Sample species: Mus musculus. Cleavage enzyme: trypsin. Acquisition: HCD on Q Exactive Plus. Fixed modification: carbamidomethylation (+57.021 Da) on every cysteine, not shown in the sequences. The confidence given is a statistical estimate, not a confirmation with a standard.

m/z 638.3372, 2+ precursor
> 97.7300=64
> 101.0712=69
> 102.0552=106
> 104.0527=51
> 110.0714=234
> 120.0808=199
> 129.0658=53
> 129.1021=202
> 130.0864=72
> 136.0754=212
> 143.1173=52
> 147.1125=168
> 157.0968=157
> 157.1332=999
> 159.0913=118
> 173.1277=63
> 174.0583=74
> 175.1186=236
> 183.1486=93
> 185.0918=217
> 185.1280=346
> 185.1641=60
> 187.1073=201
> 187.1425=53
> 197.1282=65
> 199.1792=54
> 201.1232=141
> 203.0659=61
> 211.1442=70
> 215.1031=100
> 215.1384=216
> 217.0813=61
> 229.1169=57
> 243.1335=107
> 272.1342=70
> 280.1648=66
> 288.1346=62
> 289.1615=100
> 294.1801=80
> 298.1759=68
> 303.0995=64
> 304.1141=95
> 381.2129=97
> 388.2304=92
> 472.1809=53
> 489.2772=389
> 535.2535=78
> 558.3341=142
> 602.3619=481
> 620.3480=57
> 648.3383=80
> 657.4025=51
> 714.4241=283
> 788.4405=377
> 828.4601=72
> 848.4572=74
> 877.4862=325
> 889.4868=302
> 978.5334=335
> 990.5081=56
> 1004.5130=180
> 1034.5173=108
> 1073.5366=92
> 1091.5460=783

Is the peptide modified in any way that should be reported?
No, nothing to report.

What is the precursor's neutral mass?
Evaluating 2 × (m/z − 1.00728) gives 1274.660 Da.

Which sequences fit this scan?
1. AISDTWLTVNR (prob. 0.99)

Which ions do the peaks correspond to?
175.1186 is y1 +R; 289.1615 is y2 +N; 388.2304 is y3 +V; 489.2772 is y4 +T; 602.3619 is y5 +L; 788.4405 is y6 +W; 889.4868 is y7 +T; 1004.5130 is y8 +D; 1091.5460 is y9 +S; 185.1280 is b2 +AI; 272.1342 is y2-17; 1073.5366 is y9-18; 157.1332 is a2; 173.1277 is IS-28 internal; 187.1425 is LT-28 internal; 197.1282 is LT-18 internal; 201.1232 is IS internal; 203.0659 is SD internal; 215.1384 is LT internal; 217.0813 is DT internal; 288.1346 is TW internal; 304.1141 is SDT internal; 159.0913 is imm. W
Another precursor seems to contribute: SPLTYGVGVLNR (2+, m/z 638.36): 185.0918 is b2; 298.1759 is b3; 558.3341 is y5; 657.4025 is y6; 714.4241 is y7; 877.4862 is y8; 978.5334 is y9